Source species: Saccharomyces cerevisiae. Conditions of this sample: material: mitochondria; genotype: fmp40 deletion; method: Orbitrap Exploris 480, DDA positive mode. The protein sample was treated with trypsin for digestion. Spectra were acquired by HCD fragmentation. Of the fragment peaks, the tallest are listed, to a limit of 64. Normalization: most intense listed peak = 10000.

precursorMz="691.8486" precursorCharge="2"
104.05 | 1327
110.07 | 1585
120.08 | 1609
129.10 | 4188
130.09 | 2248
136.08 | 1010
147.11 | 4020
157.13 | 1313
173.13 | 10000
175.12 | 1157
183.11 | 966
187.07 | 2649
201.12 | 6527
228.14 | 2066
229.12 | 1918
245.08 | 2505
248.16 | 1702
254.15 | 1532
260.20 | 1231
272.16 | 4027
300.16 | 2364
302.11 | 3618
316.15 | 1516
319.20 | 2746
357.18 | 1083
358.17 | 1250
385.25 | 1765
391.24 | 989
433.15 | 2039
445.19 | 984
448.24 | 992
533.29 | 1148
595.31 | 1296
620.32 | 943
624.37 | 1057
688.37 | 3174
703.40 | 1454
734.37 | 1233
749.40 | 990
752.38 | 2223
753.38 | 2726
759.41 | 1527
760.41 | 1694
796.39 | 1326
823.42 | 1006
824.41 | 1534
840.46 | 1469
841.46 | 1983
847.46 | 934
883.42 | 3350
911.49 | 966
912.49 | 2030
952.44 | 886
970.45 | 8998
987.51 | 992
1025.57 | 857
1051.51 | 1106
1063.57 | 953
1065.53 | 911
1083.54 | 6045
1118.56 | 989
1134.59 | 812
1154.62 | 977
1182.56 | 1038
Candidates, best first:
#1 AN(+0.98)LLSSSNFEATK | 98%
Modifications: deamidation on N2
Precursor mass error: +7.3 ppm
Intensity explained: 38%
Backbone bonds with an ion: 10 of 12
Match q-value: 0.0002
Protein: Cytochrome b-c1 complex subunit 1, mitochondrial (COR1, P07256)
Precursor neutral mass: 1381.683 Da
Order not shown by the fragments: A1-N2, S7-N8
Peak identities: {"147.11": "y1 +K", "248.16": "y2 +T", "319.20": "y3 +A", "448.24": "y4 +E", "595.31": "y5 +F", "796.39": "y7 +SN", "883.42": "y8 +S", "970.45": "y9 +S", "1083.54": "y10 +L", "187.07": "b2 +AN(+0.98)", "300.16": "b3 +L", "129.10": "y1-H2O", "130.09": "y1-NH3", "952.44": "y9-H2O", "1065.53": "y10-H2O", "272.16": "a3", "120.08": "imm F"}